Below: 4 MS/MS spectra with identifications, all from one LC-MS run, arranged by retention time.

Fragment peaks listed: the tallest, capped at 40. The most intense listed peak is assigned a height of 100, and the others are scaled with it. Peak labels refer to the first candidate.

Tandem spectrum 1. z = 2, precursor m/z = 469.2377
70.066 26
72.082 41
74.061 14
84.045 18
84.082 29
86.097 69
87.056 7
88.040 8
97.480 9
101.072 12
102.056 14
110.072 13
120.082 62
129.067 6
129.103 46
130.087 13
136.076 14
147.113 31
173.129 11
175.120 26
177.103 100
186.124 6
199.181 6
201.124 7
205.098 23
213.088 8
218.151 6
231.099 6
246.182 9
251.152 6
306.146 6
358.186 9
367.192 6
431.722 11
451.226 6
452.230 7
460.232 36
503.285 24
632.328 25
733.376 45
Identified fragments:
72.082: immonium V
74.061: immonium T
84.045: immonium E-18
84.082: immonium K-17
101.072: immonium Q
102.056: immonium E
120.082: immonium F
129.103: y_1-18
130.087: y_1-17
147.113: y_1
177.103: a_2
205.098: b_2
213.088: internal TE-18
231.099: internal TE
246.182: y_2
306.146: b_3
358.186: y_6-18^2+
367.192: y_6^2+
431.722: y_7-18^2+
460.232: parent-18^2+
503.285: y_4
632.328: y_5
733.376: y_6
Ranked matches: {"GFTEEQVK": "98%"}

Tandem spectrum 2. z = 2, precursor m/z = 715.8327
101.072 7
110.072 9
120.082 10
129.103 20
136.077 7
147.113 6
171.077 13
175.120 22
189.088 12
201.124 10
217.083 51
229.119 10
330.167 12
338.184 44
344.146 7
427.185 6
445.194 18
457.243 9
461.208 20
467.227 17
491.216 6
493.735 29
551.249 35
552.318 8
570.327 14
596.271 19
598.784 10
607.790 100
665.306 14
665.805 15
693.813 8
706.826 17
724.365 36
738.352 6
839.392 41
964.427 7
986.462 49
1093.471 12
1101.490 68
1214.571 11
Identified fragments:
120.082: immonium F
136.077: immonium Y
175.120: y_1
189.088: a_2
201.124: internal DI-28
217.083: b_2
229.119: internal DI
330.167: b_3
338.184: y_2
344.146: internal DID
427.185: b_4-18
445.194: b_4
467.227: y_3
491.216: internal DIDF
493.735: y_7^2+
551.249: y_8^2+
596.271: y_4
598.784: y_9-18^2+
607.790: y_9^2+
665.306: y_10^2+
665.805: y_10^2+ M+1
706.826: parent-18^2+
724.365: y_5
839.392: y_6
964.427: b_8
986.462: y_7
1093.471: b_9
1101.490: y_8
1214.571: y_9
Ranked matches: {"TDIDFDKEEYR": "90%"}

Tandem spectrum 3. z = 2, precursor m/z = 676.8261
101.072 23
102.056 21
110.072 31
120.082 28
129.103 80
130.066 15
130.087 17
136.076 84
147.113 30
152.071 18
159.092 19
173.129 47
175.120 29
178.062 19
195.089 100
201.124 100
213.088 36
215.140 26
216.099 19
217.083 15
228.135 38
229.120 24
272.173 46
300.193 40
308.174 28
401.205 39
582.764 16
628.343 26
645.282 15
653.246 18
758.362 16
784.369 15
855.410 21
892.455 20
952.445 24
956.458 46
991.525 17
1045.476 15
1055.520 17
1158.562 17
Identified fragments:
110.072: immonium H
136.076: immonium Y
159.092: immonium W
195.089: b_2
308.174: b_3
401.205: y_4
582.764: b_10^2+
952.445: b_8
1045.476: y_9
1158.562: y_10
Ranked matches: {"GHLTWGHYPDLG": "85%", "none of these": "15%"}

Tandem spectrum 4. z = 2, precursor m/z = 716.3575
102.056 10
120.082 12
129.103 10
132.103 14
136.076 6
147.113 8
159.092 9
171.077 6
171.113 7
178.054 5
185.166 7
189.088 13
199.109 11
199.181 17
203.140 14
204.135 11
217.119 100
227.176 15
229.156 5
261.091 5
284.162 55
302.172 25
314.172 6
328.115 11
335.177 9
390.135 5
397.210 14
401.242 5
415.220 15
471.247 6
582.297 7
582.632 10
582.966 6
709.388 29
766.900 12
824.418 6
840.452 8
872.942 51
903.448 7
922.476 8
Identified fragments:
102.056: immonium E
132.103: y_1
199.181: a_2
203.140: y_2
227.176: b_2
314.172: y_3-18
471.247: b_4
840.452: b_8
Ranked matches: {"ILEDLGAQMEEAL": "90%"}

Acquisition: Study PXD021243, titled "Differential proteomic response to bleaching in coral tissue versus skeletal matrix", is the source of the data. The study compares how the proteome of coral tissue and skeletal matrix of Montipora capitata responds to thermal bleaching. Colonies were split into clonal halves kept at ambient (about 25 °C) or raised (about 30 °C) temperature. The runs deposited here are skeletal matrix samples from non-bleached corals. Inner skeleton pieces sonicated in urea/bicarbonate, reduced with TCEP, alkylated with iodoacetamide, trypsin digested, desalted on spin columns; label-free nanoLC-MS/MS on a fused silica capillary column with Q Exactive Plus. The sample: organism: Montipora capitata; material: skeletal matrix; treatment: non-bleached. Peptides were produced with trypsin as the protease. MS/MS fragmentation: HCD.